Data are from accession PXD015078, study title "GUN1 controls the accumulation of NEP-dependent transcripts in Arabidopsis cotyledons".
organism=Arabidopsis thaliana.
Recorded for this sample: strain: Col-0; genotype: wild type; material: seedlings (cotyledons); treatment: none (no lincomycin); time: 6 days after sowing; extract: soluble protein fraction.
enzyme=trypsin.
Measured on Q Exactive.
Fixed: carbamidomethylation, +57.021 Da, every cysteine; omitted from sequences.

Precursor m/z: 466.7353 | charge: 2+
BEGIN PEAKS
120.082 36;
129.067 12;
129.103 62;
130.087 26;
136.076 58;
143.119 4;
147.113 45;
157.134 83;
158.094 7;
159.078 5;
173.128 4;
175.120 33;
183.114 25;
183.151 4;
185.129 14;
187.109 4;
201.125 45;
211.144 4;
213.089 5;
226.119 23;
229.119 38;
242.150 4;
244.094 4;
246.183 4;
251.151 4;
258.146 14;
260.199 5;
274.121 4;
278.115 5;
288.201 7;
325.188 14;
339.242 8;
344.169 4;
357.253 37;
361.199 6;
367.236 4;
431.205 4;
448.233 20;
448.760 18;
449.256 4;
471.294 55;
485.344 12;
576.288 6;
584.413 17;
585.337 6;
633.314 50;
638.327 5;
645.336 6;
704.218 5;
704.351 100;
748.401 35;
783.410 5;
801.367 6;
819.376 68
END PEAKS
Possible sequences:
* LDAGQSWR, very high
Modifications: none | Theoretical neutral mass: 931.4512 Da | Error: +5.2 ppm | Bonds covered: 7 of 7 | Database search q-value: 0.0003 | Observed mass: 931.456 Da | Residues the ladder does not order: none
Peak annotations: y1-NH3 158.094 | y1 175.120 | a2 201.125 | b2 229.119 | int DAG 244.094 | y2-NH3 344.169 | y2 361.199 | y3-NH3 431.205 | y3 448.233 | y4 576.288 | y5 633.314 | y6 704.351 | y7-H2O 801.367 | y7 819.376